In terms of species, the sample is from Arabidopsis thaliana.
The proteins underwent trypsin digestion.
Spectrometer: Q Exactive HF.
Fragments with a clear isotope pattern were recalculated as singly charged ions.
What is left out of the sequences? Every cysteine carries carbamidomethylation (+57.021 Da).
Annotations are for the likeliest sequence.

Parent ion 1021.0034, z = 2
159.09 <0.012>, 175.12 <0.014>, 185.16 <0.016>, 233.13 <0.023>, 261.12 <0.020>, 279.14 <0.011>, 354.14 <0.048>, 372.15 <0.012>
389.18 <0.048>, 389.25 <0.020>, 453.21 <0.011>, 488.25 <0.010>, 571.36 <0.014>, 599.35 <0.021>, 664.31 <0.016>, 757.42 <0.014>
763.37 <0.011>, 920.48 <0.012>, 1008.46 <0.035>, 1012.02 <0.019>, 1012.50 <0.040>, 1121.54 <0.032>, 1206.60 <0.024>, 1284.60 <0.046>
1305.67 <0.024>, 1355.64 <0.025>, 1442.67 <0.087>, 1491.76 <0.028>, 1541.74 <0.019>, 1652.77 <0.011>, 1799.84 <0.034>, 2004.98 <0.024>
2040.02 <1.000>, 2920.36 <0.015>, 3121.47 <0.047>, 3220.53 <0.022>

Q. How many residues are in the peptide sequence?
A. 18 amino acid residues.

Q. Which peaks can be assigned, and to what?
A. y1 +R (175.12), y3 +TL (389.25), y5 +CD (664.31), y6 +V (763.37), y8 +NM (1008.46), y9 +I (1121.54), y10 +Y (1284.60), y11 +A (1355.64), y12 +S (1442.67), y13 +V (1541.74), y16 +GSN (1799.84), b6 (599.35), b8 +SA (757.42), b9 +Y (920.48), b15 (1652.77), p-H2O++ (1012.02), p-NH3++ (1012.50)

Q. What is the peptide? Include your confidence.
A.
1. KIGSNVSAYINMVCDTLR (prob. 90%)

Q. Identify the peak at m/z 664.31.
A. m/z 664.31 is due to y5, that is, the last 5 residues (CDTLR), charge 1+.

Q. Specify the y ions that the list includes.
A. y1, y3, y5, y6, y8, y9, y10, y11, y12, y13 and y16.

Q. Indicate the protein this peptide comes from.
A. Phragmoplastin DRP1C (DRP1C, Q8LF21), residues 525 to 542.